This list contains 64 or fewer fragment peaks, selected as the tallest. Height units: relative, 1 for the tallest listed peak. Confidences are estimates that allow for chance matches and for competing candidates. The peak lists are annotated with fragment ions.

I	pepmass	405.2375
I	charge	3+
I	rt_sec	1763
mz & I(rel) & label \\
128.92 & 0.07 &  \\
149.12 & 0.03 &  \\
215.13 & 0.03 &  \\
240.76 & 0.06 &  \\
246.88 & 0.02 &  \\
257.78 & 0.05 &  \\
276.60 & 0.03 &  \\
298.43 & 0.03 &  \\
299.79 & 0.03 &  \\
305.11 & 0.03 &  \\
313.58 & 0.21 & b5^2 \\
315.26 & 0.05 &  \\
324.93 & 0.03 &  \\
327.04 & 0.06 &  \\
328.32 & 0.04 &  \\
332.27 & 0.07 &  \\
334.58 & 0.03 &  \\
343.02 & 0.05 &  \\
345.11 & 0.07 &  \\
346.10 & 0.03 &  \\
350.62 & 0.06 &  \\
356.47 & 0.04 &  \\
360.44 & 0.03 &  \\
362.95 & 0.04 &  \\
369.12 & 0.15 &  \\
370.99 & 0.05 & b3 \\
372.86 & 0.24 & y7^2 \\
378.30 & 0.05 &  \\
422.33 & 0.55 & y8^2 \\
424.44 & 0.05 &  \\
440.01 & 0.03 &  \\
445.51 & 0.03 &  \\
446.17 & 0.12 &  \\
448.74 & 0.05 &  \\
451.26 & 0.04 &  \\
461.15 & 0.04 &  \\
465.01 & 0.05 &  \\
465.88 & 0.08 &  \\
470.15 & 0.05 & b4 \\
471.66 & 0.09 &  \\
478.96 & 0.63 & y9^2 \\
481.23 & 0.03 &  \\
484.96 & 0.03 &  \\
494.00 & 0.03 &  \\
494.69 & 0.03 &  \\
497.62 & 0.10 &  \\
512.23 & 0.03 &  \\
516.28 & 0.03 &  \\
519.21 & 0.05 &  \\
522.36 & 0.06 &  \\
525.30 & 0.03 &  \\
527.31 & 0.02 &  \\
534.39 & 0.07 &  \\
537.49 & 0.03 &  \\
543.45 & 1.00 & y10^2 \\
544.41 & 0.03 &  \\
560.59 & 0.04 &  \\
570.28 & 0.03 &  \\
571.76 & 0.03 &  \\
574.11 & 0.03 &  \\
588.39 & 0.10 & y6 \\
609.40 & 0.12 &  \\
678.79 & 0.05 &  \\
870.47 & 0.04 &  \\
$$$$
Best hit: [Carbamidomethyl]-AELVRPGTSVK
Posterior probability: 75%
Also possible: AE[Carbamidomethyl]LVRPGTSVK (15%)
Too few site-determining ions to place the modification firmly.

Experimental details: Organism: Mus musculus. enzyme=trypsin. Run on LTQ Orbitrap Discovery, fragmented with CID. MS2 resolution: low (0.5 m/z tolerance).